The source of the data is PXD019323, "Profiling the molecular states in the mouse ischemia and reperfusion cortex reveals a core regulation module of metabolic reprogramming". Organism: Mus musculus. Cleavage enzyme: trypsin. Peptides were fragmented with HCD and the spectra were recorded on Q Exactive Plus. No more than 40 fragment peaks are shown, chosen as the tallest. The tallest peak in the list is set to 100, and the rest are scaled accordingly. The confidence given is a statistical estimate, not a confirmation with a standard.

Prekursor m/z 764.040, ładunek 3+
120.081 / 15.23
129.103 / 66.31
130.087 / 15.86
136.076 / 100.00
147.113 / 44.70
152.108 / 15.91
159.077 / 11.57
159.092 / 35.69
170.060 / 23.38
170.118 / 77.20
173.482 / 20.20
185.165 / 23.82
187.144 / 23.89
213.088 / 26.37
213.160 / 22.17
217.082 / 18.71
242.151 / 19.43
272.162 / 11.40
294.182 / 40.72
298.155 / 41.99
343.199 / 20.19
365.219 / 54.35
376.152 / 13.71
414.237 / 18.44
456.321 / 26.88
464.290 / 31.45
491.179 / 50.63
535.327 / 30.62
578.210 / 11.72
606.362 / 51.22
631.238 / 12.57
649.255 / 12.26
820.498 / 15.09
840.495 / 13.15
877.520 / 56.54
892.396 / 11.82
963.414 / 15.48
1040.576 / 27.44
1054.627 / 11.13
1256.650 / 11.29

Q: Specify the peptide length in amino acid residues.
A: 20 residues long.

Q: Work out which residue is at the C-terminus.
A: Lysine, written K.

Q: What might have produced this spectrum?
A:
1. WKPDYDSAASEYGK[hydroxyisobutyryl]AAVAFK (fairly high)

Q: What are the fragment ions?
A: immonium Y = 136.076; y1-H2O = 129.103; y8 = 877.520; y3 = 365.219; y6 = 606.362; int(PDYD) = 491.179; y1 = 147.113; b2-NH3 = 298.155; y2 = 294.182; immonium W = 159.092; y4 = 464.290; y5 = 535.327; y9 = 1040.576; int(PD) = 213.088; int(GK[hydroxyisobutyryl]A) = 343.199; int(AAV) = 242.151; int(SE) = 217.082; int(GK[hydroxyisobutyryl]AA) = 414.237; y1-NH3 = 130.087; b8 = 963.414; immonium F = 120.081; y7 = 820.498; int(PDY) = 376.152; b7 = 892.396; int(PDYDS) = 578.210; int(SA) = 159.077; int(GK[hydroxyisobutyryl]) = 272.162; y11 = 1256.650

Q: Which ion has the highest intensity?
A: For m/z 136.076, the assignment is immonium Y: the immonium ion of tyrosine.

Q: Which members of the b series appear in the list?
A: b7 and b8.